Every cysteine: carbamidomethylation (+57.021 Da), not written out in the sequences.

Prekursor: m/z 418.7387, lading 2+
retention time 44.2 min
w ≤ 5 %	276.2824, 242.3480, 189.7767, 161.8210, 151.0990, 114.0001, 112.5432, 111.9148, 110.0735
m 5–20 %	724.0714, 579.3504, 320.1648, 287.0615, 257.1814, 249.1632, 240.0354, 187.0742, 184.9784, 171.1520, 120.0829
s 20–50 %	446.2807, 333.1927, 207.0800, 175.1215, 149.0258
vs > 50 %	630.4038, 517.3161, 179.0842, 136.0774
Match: (carb)-YLALSAR
Conf.: 99%
Next best: none in contention
PTMs: carbamylation on the N-terminus | Formula: C37H61N11O11 | Theoretical neutral mass: 835.4552 Da | Error: +9.1 ppm | Backbone bonds with an ion: 5 of 6 | Taxon: Homo sapiens | Measured neutral mass: 835.463 Da
Peak identities:
175.1215,y1
333.1927,y3
446.2807,y4
517.3161,y5
630.4038,y6
207.0800,b1
320.1648,b2
179.0842,a1
136.0774,Y immonium

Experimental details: Species of origin: Homo sapiens. The digesting enzyme was trypsin. Fragmentation was done with HCD.